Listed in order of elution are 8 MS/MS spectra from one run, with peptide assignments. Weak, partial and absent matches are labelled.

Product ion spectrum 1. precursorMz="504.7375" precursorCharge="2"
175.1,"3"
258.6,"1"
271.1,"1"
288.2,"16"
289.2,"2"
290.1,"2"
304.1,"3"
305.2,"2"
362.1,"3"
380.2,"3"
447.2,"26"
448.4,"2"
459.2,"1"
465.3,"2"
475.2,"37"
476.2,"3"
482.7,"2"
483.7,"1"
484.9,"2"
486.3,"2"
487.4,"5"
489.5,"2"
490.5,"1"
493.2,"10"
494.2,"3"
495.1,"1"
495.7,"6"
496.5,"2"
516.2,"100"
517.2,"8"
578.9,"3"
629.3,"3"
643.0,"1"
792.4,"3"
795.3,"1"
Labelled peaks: y1 175.1, b3-H2O 362.1, b3 380.2, a4 465.3, b4-H2O 475.2, b4-H2O iso1 476.2, b4 493.2, b4 iso1 494.2, p-H2O(2+) 495.7, y4 516.2, y4 iso1 517.2, y5 629.3, y6 792.4
Sequences that fit:
1) ESYIPEDR, 99%
Matched intensity: 70%; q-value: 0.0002; From protein: Ribulose bisphosphate carboxylase large chain (cbbL, A0A1E7YS71); Neutral mass: 1007.460 Da

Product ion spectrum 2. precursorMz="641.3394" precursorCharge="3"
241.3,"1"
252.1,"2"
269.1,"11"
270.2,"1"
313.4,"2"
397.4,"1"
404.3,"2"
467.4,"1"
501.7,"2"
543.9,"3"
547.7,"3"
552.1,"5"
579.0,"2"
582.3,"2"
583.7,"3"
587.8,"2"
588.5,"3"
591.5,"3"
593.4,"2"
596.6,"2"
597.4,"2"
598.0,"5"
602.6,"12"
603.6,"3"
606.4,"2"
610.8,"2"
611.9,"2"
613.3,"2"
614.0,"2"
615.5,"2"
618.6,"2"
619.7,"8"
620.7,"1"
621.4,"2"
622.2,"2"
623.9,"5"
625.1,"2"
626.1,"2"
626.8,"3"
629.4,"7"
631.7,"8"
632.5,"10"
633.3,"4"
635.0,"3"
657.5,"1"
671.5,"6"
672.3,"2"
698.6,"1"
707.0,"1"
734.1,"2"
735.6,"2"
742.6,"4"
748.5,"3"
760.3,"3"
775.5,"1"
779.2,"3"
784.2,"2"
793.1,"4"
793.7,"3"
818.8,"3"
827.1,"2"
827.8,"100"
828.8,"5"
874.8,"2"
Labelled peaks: b2 269.1, y11(2+) 543.9, b12(2+) 587.8, b13(2+) 631.7, y14(2+) 671.5, y17(2+) 827.8
Sequences that fit:
1) MHPSKPSAPAGISAESAKR, 90%
Matched intensity: 44%; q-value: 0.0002; Neutral mass: 1920.996 Da

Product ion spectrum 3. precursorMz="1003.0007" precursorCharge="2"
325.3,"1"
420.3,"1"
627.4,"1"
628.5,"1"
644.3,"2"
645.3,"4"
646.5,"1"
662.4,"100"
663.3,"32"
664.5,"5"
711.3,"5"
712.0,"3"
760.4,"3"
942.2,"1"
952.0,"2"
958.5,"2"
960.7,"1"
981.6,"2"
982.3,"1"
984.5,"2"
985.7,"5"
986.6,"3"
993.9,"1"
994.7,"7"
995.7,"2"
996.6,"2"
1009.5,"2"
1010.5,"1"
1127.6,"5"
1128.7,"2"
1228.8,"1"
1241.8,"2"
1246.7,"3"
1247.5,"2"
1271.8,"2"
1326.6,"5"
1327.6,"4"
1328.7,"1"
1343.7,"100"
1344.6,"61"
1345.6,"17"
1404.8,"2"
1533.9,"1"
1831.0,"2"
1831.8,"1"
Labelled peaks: y5-NH3 645.3, y5-NH3 iso1 646.5, y5 662.4, y5 iso1 663.3, y11(2+) 711.3, y6-NH3 760.4, b8 958.5, y9-NH3 1127.6, y9-NH3 iso1 1128.7, b11-NH3 1326.6, b11-NH3 iso1 1327.6, b11 1343.7, b11 iso1 1344.6
Sequences that fit:
1) LNNLEYNPNRDPQVYR, 90%
Matched intensity: 80%; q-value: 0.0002; Neutral mass: 2003.987 Da

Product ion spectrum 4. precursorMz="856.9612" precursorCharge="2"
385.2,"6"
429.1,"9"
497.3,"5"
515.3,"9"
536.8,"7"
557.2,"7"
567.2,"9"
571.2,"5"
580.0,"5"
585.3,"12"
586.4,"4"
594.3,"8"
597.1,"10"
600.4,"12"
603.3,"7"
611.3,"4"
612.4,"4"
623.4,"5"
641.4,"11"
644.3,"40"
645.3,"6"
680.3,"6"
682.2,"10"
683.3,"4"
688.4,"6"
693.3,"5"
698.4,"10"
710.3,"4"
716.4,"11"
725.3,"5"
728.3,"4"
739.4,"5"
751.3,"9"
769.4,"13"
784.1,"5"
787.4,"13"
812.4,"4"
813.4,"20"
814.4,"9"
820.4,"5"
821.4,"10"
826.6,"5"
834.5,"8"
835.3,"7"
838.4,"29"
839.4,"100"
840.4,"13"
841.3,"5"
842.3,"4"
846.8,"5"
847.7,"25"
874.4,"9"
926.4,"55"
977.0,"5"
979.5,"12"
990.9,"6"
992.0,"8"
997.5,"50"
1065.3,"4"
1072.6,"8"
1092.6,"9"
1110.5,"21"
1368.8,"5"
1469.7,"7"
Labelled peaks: b4-H2O 385.2, b6-H2O 585.3, b6-H2O iso1 586.4, b6 603.3, y6-H2O 623.4, y6 641.4, a7 688.4, b7-H2O 698.4, b7 716.4, y7-NH3 725.3, b8-H2O 769.4, b8 787.4, y16(2+) 813.4, y8-H2O 821.4, y8 839.4, y8 iso1 840.4, p-H2O(2+) 847.7, b9 874.4, y9 926.4, y10-H2O 979.5, y10 997.5, b11 1072.6, y11-H2O 1092.6, y11 1110.5, b15 1469.7
Sequences that fit:
1) STVDSLIASPTPAQTPK, 99%
Matched intensity: 59%; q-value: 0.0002; Neutral mass: 1711.908 Da

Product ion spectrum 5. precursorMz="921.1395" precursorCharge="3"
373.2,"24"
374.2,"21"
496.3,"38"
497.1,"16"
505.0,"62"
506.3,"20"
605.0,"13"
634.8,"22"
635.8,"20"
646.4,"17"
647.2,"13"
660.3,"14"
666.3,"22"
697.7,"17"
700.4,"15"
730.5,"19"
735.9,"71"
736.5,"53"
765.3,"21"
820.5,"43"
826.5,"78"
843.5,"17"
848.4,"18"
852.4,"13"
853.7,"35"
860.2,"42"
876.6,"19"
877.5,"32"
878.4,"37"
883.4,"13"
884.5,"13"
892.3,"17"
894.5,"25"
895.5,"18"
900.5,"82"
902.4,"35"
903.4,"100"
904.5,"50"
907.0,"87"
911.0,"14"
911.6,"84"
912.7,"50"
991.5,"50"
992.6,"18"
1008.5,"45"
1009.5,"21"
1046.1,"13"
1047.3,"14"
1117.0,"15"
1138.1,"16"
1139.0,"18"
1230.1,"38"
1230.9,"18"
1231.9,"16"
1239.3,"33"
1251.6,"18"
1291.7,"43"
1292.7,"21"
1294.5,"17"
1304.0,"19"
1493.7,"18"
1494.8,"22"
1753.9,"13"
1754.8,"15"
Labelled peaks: y9(2+) 505.0, y11(2+) 634.8, b13(2+) 646.4, y6-NH3 666.3, y12(2+) 700.4, y13(2+) 735.9, y23(3+) 826.5, y24(3+) 860.2, b17(2+) 877.5, y8-NH3 894.5, y8-NH3 iso1 895.5, y8 911.6, y8 iso1 912.7, y9 1008.5, y9 iso1 1009.5, y11-NH3 1251.6, b13 1291.7, b13 iso1 1292.7, b25(2+) 1294.5, b15 1493.7, b17 1753.9, b17 iso1 1754.8
Sequences that fit:
1) LATPSPSPRPSAEAMPYPPMPARSPR, 60%
2) something else, 40%
Neutral mass: 2760.397 Da

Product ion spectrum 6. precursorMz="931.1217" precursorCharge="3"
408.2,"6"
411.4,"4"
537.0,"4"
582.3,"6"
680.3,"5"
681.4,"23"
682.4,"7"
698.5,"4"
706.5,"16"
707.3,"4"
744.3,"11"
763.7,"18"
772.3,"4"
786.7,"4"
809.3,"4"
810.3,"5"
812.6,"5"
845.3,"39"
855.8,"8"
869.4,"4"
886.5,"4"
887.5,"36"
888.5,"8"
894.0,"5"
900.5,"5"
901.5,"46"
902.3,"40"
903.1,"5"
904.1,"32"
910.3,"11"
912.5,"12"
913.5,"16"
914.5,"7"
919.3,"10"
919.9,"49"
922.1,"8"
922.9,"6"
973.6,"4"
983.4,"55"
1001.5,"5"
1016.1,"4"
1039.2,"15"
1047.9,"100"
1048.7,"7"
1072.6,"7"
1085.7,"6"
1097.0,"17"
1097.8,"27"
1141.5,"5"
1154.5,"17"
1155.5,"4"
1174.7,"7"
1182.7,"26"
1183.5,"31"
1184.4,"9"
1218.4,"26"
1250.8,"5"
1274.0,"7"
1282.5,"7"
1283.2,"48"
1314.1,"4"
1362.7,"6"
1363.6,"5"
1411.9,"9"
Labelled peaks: y3 408.2, y9(2+) 537.0, b6-NH3 582.3, b7-H2O 680.3, b7-NH3 681.4, b7-NH3 iso1 682.4, b7 698.5, y12(2+) 706.5, y13(2+) 763.7, b8-H2O 809.3, b8-NH3 810.3, y14(2+) 845.3, y22(3+) 855.8, y7 900.5, y15(2+) 901.5, y16(2+) 983.4, y8 1001.5, y17(2+) 1047.9, y9 1072.6, y18(2+) 1097.0, y19(2+) 1154.5, y20(2+) 1182.7, b21-H2O(2+) 1183.5, y21(2+) 1218.4, b12-H2O 1362.7, y12 1411.9
Sequences that fit:
1) QVEAGNVEYLYNPELATNQHINM[Oxidation]K, 98%
Matched intensity: 52%; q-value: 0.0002; Neutral mass: 2790.343 Da

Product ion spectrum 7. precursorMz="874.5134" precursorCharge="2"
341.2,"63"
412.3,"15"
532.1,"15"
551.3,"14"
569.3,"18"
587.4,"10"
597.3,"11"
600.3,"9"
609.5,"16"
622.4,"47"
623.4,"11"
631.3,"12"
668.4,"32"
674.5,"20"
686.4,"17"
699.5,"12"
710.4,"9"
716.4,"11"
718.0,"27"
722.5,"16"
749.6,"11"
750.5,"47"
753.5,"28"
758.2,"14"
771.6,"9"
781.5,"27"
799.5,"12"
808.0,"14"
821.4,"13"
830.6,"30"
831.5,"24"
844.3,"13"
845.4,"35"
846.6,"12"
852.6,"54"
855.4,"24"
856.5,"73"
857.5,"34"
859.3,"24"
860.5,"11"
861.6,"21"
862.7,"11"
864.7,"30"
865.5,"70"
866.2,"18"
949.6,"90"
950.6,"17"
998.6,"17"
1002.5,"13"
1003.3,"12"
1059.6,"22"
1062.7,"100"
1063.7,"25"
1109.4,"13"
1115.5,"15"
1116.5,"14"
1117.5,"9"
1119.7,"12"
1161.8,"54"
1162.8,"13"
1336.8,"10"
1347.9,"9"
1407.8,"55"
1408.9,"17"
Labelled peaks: y3 341.2, y4 412.3, y10(2+) 532.1, b5-H2O 569.3, b5 587.4, y6 622.4, y6 iso1 623.4, b6-H2O 668.4, y12(2+) 674.5, b6 686.4, y13(2+) 718.0, y7 750.5, b7-H2O 781.5, b7 799.5, b8-H2O 852.6, p-H2O(2+) 865.5, y9 949.6, y9 iso1 950.6, b9 998.6, y10 1062.7, y10 iso1 1063.7, y11 1161.8, y11 iso1 1162.8, b12 1336.8, y12 1347.9, b13 1407.8, b13 iso1 1408.9
Sequences that fit:
1) ELASWVLAQKPIAPPK, 99%
Matched intensity: 57%; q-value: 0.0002; From protein: Cytochrome C biogenesis protein CcsA (BAE27_13670, A0A1E7YJL6); Neutral mass: 1747.012 Da

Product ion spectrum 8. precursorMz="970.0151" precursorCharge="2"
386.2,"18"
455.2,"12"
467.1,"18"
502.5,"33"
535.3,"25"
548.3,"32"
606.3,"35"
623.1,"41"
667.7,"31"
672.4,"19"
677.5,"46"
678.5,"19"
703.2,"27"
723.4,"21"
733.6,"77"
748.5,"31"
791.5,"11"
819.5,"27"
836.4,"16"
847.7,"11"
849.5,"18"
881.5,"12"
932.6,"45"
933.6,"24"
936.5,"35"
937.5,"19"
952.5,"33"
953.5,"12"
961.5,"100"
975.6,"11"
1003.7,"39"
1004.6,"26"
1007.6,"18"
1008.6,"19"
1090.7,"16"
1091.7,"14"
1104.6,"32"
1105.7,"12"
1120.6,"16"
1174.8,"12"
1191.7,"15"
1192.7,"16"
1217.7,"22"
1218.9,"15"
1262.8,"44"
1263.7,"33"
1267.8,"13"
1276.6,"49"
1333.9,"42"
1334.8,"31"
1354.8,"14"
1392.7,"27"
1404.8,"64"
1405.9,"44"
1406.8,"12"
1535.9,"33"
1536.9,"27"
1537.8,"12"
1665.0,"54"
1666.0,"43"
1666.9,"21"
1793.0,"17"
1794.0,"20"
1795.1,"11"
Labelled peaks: y3-H2O 386.2, b9(2+) 502.5, y4 535.3, y5 606.3, b13(2+) 667.7, b6 672.4, y6 677.5, y6 iso1 678.5, b14(2+) 703.2, y7 748.5, a7 791.5, b7 819.5, y8 849.5, b8 932.6, b8 iso1 933.6, y9 936.5, y9 iso1 937.5, a9 975.6, b9 1003.7, b9 iso1 1004.6, y10 1007.6, b10 1090.7, b10 iso1 1091.7, y11 1120.6, b11-NH3 1174.8, b11 1191.7, b12 1262.8, b12 iso1 1263.7, y12 1267.8, b13 1333.9, b13 iso1 1334.8, b14 1404.8, b14 iso1 1405.9, b15 1535.9, b15 iso1 1536.9, b16 1665.0, b16 iso1 1666.0, b17 1793.0, b17 iso1 1794.0
Sequences that fit:
1) RLPSAFFLASTAAAMEQK, 99%
Matched intensity: 63%; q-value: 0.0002; From protein: Peroxiredoxin (BAE27_10175, A0A1E7YLH9); Neutral mass: 1938.016 Da

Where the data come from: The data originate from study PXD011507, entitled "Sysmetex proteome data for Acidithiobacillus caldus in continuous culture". The sample material stems from Acidithiobacillus caldus. Sample conditions: strain: DSM 8584; genome: GCF_000175575.2; setting: axenic continuous culture, 38 °C; medium: Mackintosh basal salt medium with 5 mM potassium tetrathionate, pH 2.0. Protein cleavage by trypsin. Note that the data were acquired on LTQ Orbitrap Elite with CID fragmentation. Expect fragment mass errors of up to 0.5 m/z.